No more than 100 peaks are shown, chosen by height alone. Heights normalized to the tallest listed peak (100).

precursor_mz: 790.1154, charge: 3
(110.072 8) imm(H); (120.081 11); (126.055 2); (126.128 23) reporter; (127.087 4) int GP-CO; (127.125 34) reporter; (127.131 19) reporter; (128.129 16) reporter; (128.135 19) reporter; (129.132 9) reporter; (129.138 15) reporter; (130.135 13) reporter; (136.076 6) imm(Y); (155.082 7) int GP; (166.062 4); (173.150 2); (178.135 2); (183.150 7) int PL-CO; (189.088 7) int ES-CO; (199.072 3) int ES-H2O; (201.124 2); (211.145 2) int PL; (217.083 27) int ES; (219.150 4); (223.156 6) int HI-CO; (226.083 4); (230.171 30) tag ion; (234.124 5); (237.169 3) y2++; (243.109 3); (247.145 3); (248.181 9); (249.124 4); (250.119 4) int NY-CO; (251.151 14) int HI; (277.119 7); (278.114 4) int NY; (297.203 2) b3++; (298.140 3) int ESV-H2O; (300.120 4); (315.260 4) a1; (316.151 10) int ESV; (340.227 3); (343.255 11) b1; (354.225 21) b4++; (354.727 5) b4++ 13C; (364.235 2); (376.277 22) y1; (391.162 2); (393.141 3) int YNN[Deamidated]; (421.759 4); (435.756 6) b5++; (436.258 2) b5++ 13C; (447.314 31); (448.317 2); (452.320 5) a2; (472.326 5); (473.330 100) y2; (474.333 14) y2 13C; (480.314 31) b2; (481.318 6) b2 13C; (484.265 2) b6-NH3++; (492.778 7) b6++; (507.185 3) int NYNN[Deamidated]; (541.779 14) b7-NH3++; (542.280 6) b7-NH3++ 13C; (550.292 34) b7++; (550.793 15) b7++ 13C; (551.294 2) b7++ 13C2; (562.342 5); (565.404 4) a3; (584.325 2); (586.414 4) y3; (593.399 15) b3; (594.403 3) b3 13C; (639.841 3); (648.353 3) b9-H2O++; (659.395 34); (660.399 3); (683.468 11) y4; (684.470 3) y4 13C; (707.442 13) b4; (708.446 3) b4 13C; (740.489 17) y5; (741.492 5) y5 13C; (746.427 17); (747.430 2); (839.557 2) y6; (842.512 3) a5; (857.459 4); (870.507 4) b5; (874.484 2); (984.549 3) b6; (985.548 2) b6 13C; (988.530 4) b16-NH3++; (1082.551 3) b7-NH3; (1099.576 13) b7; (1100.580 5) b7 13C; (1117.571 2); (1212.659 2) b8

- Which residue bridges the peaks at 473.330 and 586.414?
  The observed gap, 113.084, agrees with the residue mass of leucine or isoleucine (L/I), 113.084.

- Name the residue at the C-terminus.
  Lysine [K].

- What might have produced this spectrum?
  [TMT6plex]-LHINYNN[Deamidated]LTESVGPLPK[TMT6plex]
Posterior probability: 0.99
Also possible: n/a

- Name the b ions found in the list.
  b1, b2, b3, b4, b5, b6, b7 and b8.